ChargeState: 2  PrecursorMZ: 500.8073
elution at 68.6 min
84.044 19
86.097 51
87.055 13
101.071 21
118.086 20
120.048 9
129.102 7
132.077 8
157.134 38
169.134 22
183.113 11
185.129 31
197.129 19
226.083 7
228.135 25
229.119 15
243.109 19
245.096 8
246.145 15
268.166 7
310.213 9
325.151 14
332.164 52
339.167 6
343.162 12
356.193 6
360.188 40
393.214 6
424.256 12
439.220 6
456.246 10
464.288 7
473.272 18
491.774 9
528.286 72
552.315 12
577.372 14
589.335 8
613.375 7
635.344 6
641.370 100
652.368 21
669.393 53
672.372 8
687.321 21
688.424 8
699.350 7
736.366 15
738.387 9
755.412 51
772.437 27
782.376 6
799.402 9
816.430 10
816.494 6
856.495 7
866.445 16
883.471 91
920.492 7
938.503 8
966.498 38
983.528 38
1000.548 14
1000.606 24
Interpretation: ALQSLVKEL (40%)
Peak annotations:
84.044 19 <Imm-E-H2O>
86.097 51 <Imm-L/I>
87.055 13 <?>
101.071 21 <Imm-Q>
118.086 20 <?>
120.048 9 <?>
129.102 7 <?>
132.077 8 <?>
157.134 38 <a2>
169.134 22 <?>
183.113 11 <?>
185.129 31 <b2>
197.129 19 <?>
226.083 7 <?>
228.135 25 <?>
229.119 15 <?>
243.109 19 <?>
245.096 8 <?>
246.145 15 <?>
268.166 7 <?>
310.213 9 <?>
325.151 14 <?>
332.164 52 <?>
339.167 6 <?>
343.162 12 <?>
356.193 6 <?>
360.188 40 <?>
393.214 6 <?>
424.256 12 <?>
439.220 6 <?>
456.246 10 <?>
464.288 7 <?>
473.272 18 <?>
491.774 9 <?>
528.286 72 <?>
552.315 12 <?>
577.372 14 <?>
589.335 8 <?>
613.375 7 <?>
635.344 6 <?>
641.370 100 <?>
652.368 21 <?>
669.393 53 <?>
672.372 8 <?>
687.321 21 <?>
688.424 8 <y6>
699.350 7 <?>
736.366 15 <?>
738.387 9 <?>
755.412 51 <?>
772.437 27 <?>
782.376 6 <?>
799.402 9 <?>
816.430 10 <?>
816.494 6 <y7>
856.495 7 <?>
866.445 16 <?>
883.471 91 <?>
920.492 7 <?>
938.503 8 <?>
966.498 38 <?>
983.528 38 <?>
1000.548 14 <?>
1000.606 24 <p>
Probable co-eluting peptide: ALM[Oxidation]PVLNQV/2 at m/z 500.78, with y1 118.09, y2 246.15, b3 332.16, y3 360.19, y4 473.27, b5 528.29, b6 641.37, y6 669.39, b7 755.41, y7 816.43, b8 883.47

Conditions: Organism: Homo sapiens. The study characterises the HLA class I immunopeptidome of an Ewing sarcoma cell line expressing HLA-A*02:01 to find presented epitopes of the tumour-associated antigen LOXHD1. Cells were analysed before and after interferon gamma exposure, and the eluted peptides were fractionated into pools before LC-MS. Recorded for this sample: run type: fraction series; strain: SK-N-MC expressing HLA-A*02:01; material: cells; health: Ewing sarcoma; treatment: untreated; extract: HLA class I peptides (bb7.2 immunoprecipitation); fraction: 6. The analysis was done without digesting the sample with a protease. Instrument used: Orbitrap Fusion.